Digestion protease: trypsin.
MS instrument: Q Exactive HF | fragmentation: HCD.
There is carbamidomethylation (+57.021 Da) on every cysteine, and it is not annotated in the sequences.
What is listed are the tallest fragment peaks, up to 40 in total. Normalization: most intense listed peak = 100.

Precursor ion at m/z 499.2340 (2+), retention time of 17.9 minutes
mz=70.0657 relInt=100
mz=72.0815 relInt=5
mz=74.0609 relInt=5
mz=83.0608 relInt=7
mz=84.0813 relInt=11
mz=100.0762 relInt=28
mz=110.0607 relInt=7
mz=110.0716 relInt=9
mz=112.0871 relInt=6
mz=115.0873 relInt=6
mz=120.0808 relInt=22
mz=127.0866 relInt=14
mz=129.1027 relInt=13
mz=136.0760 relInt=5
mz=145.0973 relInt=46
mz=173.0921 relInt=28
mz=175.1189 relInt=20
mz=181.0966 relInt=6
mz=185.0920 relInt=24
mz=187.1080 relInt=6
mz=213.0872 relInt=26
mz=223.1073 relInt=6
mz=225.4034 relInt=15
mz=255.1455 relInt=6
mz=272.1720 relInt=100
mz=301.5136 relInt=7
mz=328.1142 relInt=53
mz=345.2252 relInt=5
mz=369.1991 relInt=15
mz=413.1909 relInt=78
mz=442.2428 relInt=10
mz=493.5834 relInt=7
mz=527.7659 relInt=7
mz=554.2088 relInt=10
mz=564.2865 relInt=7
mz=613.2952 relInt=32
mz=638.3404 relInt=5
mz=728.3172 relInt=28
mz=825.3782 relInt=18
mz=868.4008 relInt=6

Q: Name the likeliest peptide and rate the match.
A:
1) ATPDDPEPR [99%]

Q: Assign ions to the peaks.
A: imm P at 70.0657 | y2 at 272.1720 | y7++ at 413.1909 | internal PDD at 328.1142 | a2 at 145.0973 | y5 at 613.2952 | y6 at 728.3172 | b2 at 173.0921 | internal PD at 213.0872 | internal PD-CO at 185.0920 | y1 at 175.1189 | y7 at 825.3782 | internal PDDPE at 554.2088 | y2-NH3 at 255.1455 | imm R-NH3 at 112.0871 | imm T at 74.0609

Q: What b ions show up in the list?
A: b2.

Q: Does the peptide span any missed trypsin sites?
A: No missed sites.

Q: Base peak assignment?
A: m/z 70.0657 is imm P: the immonium ion of proline.

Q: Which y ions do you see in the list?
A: y1, y2, y5, y6 and y7.